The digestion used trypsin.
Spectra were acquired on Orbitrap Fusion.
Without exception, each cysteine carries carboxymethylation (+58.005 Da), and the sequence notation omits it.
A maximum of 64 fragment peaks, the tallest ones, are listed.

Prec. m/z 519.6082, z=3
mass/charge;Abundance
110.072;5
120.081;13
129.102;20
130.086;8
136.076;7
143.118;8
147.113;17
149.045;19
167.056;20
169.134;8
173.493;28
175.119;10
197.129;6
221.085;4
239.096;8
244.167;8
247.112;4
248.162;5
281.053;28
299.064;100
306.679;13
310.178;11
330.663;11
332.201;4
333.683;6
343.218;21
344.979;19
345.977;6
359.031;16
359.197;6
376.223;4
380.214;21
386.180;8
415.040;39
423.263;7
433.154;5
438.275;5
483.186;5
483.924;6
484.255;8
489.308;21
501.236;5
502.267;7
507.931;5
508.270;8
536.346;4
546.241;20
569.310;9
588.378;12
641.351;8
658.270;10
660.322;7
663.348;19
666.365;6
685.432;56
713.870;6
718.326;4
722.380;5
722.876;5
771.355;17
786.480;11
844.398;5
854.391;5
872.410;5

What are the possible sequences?
ICRDPQTPVLQTK (confidence 99%)

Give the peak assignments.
{"y6": 685.432, "y4": 489.308, "y6++": 343.218, "b4": 546.241, "y1-H2O": 129.102, "b6": 771.355, "y1": 147.113, "y5": 588.378, "y7": 786.480, "y1-NH3": 130.086, "b6++": 386.180, "y12-NH3++": 713.870, "y3-NH3": 359.197, "y12++ isotope": 722.876, "y2": 248.162, "int PVLQ": 438.275, "b7": 872.410, "int CRD": 433.154, "y12++": 722.380, "b7-H2O": 854.391, "a2": 247.112, "y3": 376.223}

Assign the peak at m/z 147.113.
For m/z 147.113, the assignment is y1: the last residue (K), charge 1+.

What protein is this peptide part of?
Targeting protein for Xklp2 (TPX2, Q9ULW0), residues 363 to 375.